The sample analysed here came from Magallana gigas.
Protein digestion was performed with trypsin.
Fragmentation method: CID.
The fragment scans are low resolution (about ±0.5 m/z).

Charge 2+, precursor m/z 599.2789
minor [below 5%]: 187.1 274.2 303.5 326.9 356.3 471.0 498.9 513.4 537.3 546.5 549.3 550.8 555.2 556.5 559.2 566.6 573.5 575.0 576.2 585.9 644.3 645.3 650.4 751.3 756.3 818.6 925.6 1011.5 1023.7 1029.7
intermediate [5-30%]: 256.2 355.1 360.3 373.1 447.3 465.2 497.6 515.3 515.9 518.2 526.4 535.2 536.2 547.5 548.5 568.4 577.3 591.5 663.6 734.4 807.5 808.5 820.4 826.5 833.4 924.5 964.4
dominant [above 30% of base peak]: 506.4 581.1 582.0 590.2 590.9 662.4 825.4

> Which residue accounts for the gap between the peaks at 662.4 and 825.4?
Taking the difference yields 163.0, in agreement with tyrosine (Y), residue mass 163.1.

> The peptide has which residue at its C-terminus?
The residue is arginine (R).

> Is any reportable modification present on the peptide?
No modifications to list.

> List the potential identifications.
DASVYNTSGQR
Est. probability: 99%

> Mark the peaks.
[(187.1, "b2"), (256.2, "b3-H2O"), (274.2, "b3"), (355.1, "b4-H2O"), (360.3, "y3"), (373.1, "b4"), (447.3, "y4"), (497.6, "y9-H2O(2+)"), (506.4, "y9(2+)"), (518.2, "b5-H2O"), (536.2, "b5"), (537.3, "b5 M+1"), (548.5, "y5"), (549.3, "y5 M+1"), (590.2, "prec-H2O(2+)"), (644.3, "y6-H2O"), (650.4, "b6"), (662.4, "y6"), (663.6, "y6 M+1"), (734.4, "b7-NH3"), (751.3, "b7"), (807.5, "y7-H2O"), (808.5, "y7-NH3"), (820.4, "b8-H2O"), (825.4, "y7"), (826.5, "y7 M+1"), (924.5, "y8"), (925.6, "y8 M+1"), (1011.5, "y9"), (1023.7, "b10")]

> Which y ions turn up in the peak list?
y3, y4, y5, y6, y7, y8 and y9.

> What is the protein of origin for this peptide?
Secreted protein (A0A8W8JE74), residues 76 to 86; the same sequence is also encoded elsewhere (other genes: 1).